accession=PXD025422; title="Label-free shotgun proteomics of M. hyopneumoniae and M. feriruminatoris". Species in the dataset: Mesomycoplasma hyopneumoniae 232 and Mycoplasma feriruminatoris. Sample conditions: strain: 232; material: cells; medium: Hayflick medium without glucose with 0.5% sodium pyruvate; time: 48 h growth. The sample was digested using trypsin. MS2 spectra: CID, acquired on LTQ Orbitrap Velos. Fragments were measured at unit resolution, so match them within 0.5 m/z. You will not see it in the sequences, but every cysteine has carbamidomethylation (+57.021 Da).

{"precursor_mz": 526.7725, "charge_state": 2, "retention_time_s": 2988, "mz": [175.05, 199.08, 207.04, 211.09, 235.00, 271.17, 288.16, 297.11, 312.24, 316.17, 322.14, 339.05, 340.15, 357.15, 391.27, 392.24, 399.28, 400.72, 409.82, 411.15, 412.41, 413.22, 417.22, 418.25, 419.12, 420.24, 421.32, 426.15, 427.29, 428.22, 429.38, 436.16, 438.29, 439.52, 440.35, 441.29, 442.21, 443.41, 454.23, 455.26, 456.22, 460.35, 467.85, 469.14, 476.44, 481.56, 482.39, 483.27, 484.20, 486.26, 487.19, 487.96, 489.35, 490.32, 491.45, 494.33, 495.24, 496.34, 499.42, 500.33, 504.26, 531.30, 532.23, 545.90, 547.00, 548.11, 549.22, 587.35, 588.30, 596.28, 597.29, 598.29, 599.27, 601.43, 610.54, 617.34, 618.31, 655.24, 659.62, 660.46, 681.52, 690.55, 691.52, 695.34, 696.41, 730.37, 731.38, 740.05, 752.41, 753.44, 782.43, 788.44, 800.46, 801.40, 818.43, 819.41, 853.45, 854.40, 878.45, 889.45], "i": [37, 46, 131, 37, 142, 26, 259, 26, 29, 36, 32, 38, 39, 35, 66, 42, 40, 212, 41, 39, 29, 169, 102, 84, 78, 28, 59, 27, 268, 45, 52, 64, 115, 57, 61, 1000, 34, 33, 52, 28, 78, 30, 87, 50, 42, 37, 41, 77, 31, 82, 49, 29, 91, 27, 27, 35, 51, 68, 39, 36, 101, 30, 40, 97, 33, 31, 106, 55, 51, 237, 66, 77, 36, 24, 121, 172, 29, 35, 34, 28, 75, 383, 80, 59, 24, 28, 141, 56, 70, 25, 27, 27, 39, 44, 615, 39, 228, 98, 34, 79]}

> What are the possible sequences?
  YASNLSELR [0.99]

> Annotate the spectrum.
y7 = 818.43; y2 = 288.16; y7-H2O^2+ = 400.72; y5 = 617.34; b2 = 235.00; y6 = 731.38; a2 = 207.04; b5 = 549.22; y3 = 417.22; y4 = 504.26; y4-H2O = 486.26; y8 = 889.45; b4 = 436.16; y7-NH3 = 801.40; b5-NH3 = 532.23; y7 M+1 = 819.41; y1 = 175.05; b8 = 878.45; b3 = 322.14; b5-H2O = 531.30; y2-NH3 = 271.17

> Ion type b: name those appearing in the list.
b2, b3, b4, b5 and b8.